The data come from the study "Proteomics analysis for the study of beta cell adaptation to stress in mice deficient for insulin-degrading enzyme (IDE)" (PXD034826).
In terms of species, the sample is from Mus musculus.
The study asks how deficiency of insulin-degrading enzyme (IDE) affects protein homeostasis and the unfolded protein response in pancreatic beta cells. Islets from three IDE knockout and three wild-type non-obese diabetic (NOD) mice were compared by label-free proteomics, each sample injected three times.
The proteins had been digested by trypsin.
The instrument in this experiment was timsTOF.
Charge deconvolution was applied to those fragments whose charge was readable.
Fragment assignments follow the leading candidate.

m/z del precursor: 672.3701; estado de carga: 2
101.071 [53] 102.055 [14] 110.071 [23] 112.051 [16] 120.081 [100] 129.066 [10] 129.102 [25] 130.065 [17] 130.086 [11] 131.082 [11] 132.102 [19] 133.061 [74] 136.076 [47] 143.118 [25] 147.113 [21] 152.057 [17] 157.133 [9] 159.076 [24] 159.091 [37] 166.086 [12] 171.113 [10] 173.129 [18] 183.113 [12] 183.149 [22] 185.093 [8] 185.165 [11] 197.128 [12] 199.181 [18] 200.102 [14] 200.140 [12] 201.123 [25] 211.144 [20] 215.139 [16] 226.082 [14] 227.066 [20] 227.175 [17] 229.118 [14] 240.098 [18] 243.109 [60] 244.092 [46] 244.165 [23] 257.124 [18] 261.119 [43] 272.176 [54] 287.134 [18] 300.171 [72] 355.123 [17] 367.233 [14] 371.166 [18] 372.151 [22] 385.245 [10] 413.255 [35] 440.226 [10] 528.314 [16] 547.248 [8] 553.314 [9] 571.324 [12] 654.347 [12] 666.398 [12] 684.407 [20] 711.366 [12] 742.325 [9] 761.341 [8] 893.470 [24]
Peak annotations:
| m/z | ion |
|---|---|
| 101.07 | imm. Q |
| 133.06 | y1 |
| 159.09 | imm. W |
| 243.11 | y2-H2O |
| 244.09 | y2-NH3 |
| 261.12 | y2 |
| 272.18 | a2 |
| 287.13 | internal SAQ |
| 300.17 | b2 |
| 371.17 | y3-H2O |
| 372.15 | y3-NH3 |
| 385.25 | internal LLTG |
| 413.26 | b3 |
| 547.25 | y5 |
| 666.40 | b6-H2O |
| 684.41 | b6 |
Sequence: WLLLTGISAQQN (high, 99%)
Theoretical neutral mass: 1342.7245 Da
Precursor error: +0.9 ppm
Cleavages seen: 6 of 11
Precursor neutral mass: 1342.726 Da
Cleavage: one end was not made by the enzyme